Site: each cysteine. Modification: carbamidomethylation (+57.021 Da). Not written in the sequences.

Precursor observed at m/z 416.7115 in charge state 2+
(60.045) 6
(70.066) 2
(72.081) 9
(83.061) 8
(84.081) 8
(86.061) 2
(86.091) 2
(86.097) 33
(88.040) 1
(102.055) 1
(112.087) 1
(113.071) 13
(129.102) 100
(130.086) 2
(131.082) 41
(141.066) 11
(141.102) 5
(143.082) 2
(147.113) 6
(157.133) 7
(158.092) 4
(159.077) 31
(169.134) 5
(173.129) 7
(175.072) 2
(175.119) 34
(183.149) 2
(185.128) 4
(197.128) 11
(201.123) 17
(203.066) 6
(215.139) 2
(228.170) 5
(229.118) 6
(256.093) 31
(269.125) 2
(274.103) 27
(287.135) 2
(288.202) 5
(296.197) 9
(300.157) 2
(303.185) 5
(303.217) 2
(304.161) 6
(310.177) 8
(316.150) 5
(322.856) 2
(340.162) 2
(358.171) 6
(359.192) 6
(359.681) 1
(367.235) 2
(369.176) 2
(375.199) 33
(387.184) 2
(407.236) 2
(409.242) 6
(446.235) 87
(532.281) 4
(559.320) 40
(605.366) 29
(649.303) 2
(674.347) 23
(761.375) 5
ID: ASDLAAER
Confidence: very high, 99%
Runners-up: none found
Calculated mass: 831.4086 Da | Precursor error: -0.2 ppm | Cleavages seen: 7 of 7 | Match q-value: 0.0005 | Protein match: Phosphoribosylaminoimidazole-succinocarboxamide synthase (purC, Q0RB96) | Neutral mass: 831.408 Da | Stretches of unproven order: none
Identified fragments: 60.045 (imm. S) | 86.097 (imm. L/I) | 88.040 (imm. D) | 102.055 (imm. E) | 112.087 (imm. R-NH3) | 131.082 (a2) | 141.066 (b2-H2O) | 143.082 (int(AA)) | 157.133 (int(LA-CO)) | 158.092 (y1-NH3) | 159.077 (b2) | 175.072 (int(SD-CO)) | 175.119 (y1) | 185.128 (int(LA)) | 201.123 (int(DL-CO)) | 203.066 (int(SD)) | 229.118 (int(DL)) | 256.093 (b3-H2O) | 274.103 (b3) | 287.135 (y2-NH3) | 300.157 (int(DLA)) | 304.161 (y2) | 316.150 (int(SDL)) | 358.171 (y3-NH3) | 359.192 (a4) | 369.176 (b4-H2O) | 375.199 (y3) | 387.184 (b4) | 446.235 (y4) | 559.320 (y5) | 674.347 (y6) | 761.375 (y7)

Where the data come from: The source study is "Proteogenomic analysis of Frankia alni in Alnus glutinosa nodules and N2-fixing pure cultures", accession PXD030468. The origin of the sample is Frankia alni. Pellets lysed in LDS buffer with bead-beating, short SDS-PAGE, single-band in-gel reduction, iodoacetamide alkylation and trypsin digestion. NanoLC C18 60 min gradient on a Q Exactive HF, Top20 data-dependent acquisition, spectral counting. The sample: strain: ACN14a. The proteins underwent trypsin digestion. Which instrument? Q Exactive HF.